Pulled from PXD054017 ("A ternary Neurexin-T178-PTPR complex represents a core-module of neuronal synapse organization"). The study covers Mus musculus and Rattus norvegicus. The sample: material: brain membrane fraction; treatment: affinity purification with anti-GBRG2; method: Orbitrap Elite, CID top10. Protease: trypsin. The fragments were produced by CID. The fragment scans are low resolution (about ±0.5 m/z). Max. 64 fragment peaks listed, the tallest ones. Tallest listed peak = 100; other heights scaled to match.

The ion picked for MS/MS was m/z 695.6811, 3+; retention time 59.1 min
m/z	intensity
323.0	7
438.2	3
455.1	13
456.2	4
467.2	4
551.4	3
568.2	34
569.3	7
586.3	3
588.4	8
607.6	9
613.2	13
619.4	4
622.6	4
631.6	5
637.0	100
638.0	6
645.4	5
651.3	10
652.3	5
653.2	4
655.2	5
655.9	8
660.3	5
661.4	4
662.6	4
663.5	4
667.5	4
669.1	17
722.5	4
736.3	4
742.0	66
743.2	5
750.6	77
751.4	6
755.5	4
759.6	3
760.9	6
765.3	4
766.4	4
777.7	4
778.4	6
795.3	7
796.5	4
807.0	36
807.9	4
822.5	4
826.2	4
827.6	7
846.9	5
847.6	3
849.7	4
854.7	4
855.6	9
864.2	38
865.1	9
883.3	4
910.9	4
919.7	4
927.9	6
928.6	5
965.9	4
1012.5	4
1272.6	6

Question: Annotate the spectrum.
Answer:
b4-18	455.1
b5-18	568.2
b5	586.3
y9^2	588.4
y15-18^3	613.2
y10^2	637.0
y5	651.3
y5 M+1	652.3
b11^2	660.3
y12^2	750.6
y13^2	807.0
y14^2	864.2
y8	1012.5
y10	1272.6

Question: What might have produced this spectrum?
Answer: ETQNLQVPYFVDKNFDK (0.99)

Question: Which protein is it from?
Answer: DnaJ homolog subfamily C member 18 (Dnajc18, Q9CZJ9, Mus musculus), residues 268 to 284 (shared; other genes: 1).